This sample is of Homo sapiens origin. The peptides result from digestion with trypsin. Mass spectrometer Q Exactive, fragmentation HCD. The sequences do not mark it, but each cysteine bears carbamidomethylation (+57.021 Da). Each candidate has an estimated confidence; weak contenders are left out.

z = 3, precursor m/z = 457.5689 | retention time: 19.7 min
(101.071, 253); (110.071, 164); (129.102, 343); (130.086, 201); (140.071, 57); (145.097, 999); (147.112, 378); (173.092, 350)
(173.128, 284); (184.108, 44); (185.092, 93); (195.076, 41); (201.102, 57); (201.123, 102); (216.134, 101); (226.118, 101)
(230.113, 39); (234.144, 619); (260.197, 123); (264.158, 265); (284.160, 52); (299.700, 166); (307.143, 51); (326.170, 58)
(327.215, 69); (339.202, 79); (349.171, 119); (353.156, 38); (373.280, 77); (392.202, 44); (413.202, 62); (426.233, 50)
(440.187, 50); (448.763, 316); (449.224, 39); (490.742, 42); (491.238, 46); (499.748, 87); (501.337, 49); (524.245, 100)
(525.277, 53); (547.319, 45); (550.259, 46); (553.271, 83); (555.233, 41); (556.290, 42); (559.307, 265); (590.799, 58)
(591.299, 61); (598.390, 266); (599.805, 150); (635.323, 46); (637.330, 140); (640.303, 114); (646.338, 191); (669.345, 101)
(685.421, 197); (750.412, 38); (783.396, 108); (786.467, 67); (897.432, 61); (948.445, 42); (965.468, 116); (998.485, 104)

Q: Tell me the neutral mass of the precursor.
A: A neutral mass of 1369.685 Da follows from (m/z − 1.00728) × 3.

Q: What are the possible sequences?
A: TASLTNHSPLDSK
Estimated confidence: 99%

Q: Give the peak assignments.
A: a2 at 145.10, y2 at 234.14, y1 at 147.11, b2 at 173.09, y1-H2O at 129.10, SL-CO internal at 173.13, y5 at 559.31, y1-NH3 at 130.09, y6 at 646.34, imm H at 110.07, y11 2+ at 599.81, y3 at 349.17, y7 at 783.40, y9 at 998.49, SL internal at 201.12, y2-H2O at 216.13, SP internal at 185.09, y9 2+ at 499.75, SPLD internal at 413.20, y11-H2O 2+ iso1 at 591.30, y8 at 897.43, PLD internal at 326.17, y11-H2O 2+ at 590.80, TNHS internal at 440.19, y12 2+ at 635.32, y9-NH3 2+ at 491.24, y7 2+ at 392.20, y9-H2O 2+ at 490.74, y10 2+ at 556.29, y8 2+ at 449.22, TNH internal at 353.16

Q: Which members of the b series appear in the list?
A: b2.

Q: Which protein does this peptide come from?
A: A-kinase anchor protein SPHKAP (SPHKAP, Q2M3C7), residues 1390 to 1402.

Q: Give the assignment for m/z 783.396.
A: What appears at m/z 783.396 is y7, namely the last 7 residues (HSPLDSK), charge 1+.